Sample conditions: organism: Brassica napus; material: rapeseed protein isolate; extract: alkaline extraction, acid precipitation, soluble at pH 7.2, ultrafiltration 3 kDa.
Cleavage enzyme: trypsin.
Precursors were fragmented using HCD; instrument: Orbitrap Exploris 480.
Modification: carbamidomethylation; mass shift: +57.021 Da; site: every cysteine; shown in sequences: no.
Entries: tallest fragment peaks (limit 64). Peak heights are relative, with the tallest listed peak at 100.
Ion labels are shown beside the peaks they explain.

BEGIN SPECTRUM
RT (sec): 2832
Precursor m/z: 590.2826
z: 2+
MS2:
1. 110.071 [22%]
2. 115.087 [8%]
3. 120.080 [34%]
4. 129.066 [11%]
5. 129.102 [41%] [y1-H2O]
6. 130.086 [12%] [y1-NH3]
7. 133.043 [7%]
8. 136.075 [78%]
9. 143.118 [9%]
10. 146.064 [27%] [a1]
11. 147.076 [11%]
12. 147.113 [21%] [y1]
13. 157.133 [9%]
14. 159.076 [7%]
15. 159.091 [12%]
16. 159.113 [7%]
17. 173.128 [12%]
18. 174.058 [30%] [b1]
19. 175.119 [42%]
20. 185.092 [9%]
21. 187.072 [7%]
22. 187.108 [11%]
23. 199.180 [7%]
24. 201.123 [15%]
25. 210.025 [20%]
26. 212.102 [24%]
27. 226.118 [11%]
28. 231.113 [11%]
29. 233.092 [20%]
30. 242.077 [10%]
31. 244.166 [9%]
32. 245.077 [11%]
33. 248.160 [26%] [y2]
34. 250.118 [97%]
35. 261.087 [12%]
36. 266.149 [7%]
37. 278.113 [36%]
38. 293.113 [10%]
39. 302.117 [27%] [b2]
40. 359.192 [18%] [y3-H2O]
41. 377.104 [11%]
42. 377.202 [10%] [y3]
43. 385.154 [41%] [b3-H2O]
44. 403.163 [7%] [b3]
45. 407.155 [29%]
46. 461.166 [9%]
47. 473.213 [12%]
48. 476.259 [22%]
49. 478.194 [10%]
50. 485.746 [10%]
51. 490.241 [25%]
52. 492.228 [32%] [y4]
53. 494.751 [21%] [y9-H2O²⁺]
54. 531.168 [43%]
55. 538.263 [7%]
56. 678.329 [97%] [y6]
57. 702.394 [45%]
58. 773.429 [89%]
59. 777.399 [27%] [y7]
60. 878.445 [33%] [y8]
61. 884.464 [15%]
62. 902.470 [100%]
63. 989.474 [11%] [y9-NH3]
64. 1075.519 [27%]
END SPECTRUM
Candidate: (+42.01)-MQTVSVDETK
Conf.: 99%
Chemical formula: C48H82N12O20S; Calculated monoisotopic mass: 1178.5489 Da; Error: +1.5 ppm; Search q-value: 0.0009; Observed mass: 1178.551 Da; Stretches of unproven order: S5-V6